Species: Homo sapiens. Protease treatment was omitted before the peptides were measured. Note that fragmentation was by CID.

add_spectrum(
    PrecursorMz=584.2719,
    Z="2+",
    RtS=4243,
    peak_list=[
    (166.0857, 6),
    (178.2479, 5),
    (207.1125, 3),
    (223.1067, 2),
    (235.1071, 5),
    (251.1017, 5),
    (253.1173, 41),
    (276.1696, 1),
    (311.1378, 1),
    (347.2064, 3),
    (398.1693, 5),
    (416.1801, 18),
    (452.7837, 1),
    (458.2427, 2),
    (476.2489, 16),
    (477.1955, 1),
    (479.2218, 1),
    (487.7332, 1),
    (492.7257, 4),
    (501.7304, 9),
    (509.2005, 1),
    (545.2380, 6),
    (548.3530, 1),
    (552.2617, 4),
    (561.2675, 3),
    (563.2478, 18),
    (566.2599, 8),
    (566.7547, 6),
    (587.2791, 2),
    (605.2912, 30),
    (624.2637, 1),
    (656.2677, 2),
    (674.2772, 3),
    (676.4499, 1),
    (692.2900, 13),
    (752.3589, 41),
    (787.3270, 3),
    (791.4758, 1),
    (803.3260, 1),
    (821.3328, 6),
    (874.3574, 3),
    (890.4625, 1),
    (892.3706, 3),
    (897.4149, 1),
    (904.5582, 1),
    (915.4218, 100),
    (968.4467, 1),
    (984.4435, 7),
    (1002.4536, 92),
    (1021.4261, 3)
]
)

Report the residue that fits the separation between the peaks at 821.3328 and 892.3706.
The observed gap, 71.0378, agrees with the residue mass of alanine (A), 71.0371.

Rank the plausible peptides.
{"KFAEEFYSF": "99%"}

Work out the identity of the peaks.
166.09 y1 | 223.11 YS-CO internal | 235.11 y2-H2O | 251.10 YS internal | 253.12 y2 | 276.17 b2 | 311.14 FY internal | 347.21 b3 | 398.17 y3-H2O | 416.18 y3 | 458.24 b4-H2O | 476.25 b4 | 477.20 FAEE internal | 492.73 b8-H2O^2 | 501.73 b8^2 | 545.24 y4-H2O | 563.25 y4 | 587.28 b5-H2O | 605.29 b5 | 674.28 y5-H2O | 692.29 y5 | 752.36 b6 | 803.33 y6-H2O | 821.33 y6 | 874.36 y7-H2O | 892.37 y7 | 897.41 b7-H2O | 915.42 b7 | 984.44 b8-H2O | 1002.45 b8 | 1021.43 y8-H2O
Likely also present: VYLDKFIRL, charge 2, m/z 583.85; its peaks: 548.35 y4 | 676.45 y5 | 791.48 y6 | 904.56 y7